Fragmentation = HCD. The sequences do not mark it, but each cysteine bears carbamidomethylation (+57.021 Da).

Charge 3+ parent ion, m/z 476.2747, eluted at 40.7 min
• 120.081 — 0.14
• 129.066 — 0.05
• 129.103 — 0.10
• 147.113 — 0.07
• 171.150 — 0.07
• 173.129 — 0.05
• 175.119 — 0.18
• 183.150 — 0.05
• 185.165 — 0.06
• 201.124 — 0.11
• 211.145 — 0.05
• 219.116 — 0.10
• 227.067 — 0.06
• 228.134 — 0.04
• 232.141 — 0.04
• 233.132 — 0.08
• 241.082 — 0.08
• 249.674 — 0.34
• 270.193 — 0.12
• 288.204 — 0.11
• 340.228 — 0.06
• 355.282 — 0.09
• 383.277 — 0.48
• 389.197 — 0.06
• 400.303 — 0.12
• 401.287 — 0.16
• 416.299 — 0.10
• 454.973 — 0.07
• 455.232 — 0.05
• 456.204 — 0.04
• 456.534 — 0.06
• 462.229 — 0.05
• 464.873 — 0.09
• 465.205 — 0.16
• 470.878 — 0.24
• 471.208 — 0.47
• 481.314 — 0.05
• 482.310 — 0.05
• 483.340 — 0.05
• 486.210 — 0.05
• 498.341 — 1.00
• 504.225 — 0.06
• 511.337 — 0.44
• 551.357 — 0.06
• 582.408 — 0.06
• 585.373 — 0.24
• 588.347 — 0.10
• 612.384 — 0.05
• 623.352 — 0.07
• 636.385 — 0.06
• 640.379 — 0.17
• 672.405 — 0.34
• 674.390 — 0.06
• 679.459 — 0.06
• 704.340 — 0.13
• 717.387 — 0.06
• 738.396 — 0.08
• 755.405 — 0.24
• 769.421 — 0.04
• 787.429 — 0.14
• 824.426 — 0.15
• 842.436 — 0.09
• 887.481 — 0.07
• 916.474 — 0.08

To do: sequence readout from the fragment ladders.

The precursor's neutral mass is 1425.802 Da, given m/z 476.2747 and charge 3+.

Starting from water plus a proton (19.018), the y series reads from the C-terminus:
y1 175.119: +156.101 = R
y2 288.204: +113.085 = L/I
y3 401.287: +113.083 = L/I
y4 498.341: +97.054 = P
y5 585.373: +87.032 = S
y6 672.405: +87.032 = S
y7 787.429: +115.024 = D
y8 916.474: +129.045 = E
Last y ion to whole peptide (MH+): 510.34 = an open gap

b-ion ladder, read starting at the N-terminus, from a single proton (1.007):
b2 270.193: +269.186 = possibly L/I + R
b3 383.277: +113.084 = L/I
b4 511.337: +128.060 = Q
b5 640.379: +129.042 = E
b6 755.405: +115.026 = D
b7 842.436: +87.031 = S

Sequence with mass gaps: {269.186}LQEDSSPLLR. Each L may be isoleucine.

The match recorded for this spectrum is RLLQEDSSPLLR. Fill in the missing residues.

269.186 Da is RL, whose residues add up to 269.185.
Calculated mass 1425.794 Da; observed 1425.802 Da.

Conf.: 99%
Peak annotations: y1 = 175.12, y2 = 288.20, y3 = 401.29, y4 = 498.34, y4^2+ = 249.67, y5 = 585.37, y6 = 672.41, y7 = 787.43, y8 = 916.47, b2 = 270.19, b3 = 383.28, b4 = 511.34, b5 = 640.38, b6 = 755.41, b7 = 842.44, y4-NH3 = 481.31, y7-H2O = 769.42, b5-NH3 = 623.35, b7-H2O = 824.43, a3 = 355.28, a4 = 483.34, a5 = 612.38, int(PL-CO) = 183.15, int(PL) = 211.15